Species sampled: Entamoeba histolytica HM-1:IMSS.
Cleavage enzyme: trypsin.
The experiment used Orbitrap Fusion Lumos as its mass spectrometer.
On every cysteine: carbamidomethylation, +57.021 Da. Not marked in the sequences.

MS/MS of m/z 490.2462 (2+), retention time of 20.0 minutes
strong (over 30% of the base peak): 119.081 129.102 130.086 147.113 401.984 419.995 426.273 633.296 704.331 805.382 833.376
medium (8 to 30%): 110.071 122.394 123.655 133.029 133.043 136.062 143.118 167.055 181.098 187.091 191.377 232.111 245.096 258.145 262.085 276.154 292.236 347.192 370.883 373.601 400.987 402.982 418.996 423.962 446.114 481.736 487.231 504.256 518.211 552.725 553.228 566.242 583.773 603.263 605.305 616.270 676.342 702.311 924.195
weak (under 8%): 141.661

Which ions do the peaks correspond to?
147.113  y1
833.376  b7
129.102  y1-18
633.296  b5
130.086  y1-17
704.331  b6
805.382  a7
258.145  y2-18
504.256  b4
481.736  precursor-17(2+)
676.342  a6
276.154  y2
605.305  a5
487.231  b4-17
616.270  b5-17
347.192  y3

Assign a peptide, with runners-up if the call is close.
RAFEEAEK
Estimated confidence: 95%
Close rivals: none in contention

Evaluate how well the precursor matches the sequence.
The expected m/z is 490.2458, making the error +0.8 ppm.

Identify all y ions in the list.
y1, y2 and y3.